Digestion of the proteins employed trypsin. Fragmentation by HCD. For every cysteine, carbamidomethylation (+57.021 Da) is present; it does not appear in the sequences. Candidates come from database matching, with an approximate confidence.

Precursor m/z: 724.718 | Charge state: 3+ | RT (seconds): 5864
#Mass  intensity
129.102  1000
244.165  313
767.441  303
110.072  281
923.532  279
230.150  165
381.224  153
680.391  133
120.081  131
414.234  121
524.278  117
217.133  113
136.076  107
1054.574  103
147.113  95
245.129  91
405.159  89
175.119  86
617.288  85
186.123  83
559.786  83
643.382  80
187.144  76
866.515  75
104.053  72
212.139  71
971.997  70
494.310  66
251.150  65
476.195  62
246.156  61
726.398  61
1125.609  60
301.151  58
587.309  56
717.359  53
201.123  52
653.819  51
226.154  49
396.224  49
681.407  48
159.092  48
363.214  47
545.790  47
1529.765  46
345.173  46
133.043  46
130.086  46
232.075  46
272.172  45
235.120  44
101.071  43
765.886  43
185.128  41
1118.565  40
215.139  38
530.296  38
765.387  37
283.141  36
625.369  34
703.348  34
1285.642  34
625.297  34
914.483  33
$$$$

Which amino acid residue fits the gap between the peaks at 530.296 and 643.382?
Difference 113.086, in line with leucine or isoleucine (L/I) (residue mass 113.084).

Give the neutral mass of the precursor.
It comes to 2171.132 Da, via (m/z − 1.00728) × 3.

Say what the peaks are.
immonium M = 104.053; immonium H = 110.072; immonium F = 120.081; y1-H2O = 129.102; y1-NH3 = 130.086; immonium C(cam) = 133.043; y1 = 147.113; int. GK = 186.123; b2-H2O = 212.139; int. PF-CO = 217.133; y2-H2O = 226.154; b2 = 230.150; int. CA = 232.075; int. HP = 235.120; y2 = 244.165; int. PF = 245.129; int. IH = 251.150; int. KDG = 301.151; b3 = 345.173; y3-H2O = 363.214; y3 = 381.224; int. PFC = 405.159; int. DGKL = 414.234; int. PFCA = 476.195; y4 = 494.310; b5 = 530.296; b10 2+ = 559.786; b6-H2O = 625.369; b6 = 643.382; b12 2+ = 653.819; b13 2+ = 703.348; y14 2+ = 765.387; y14 2+ M+1 = 765.886; y7 = 767.441; y8 = 866.515; y17 2+ = 914.483; y9 = 923.532; y18 2+ = 971.997; y10 = 1054.574; b10 = 1118.565; y11 = 1125.609; y12 = 1285.642; y14 = 1529.765

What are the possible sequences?
TKDGKLPFCAMGVSSVIHPK
Conf.: 99%

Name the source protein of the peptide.
Oxygen-dependent coproporphyrinogen-III oxidase, mitochondrial (CPOX, P36551), residues 231 to 250.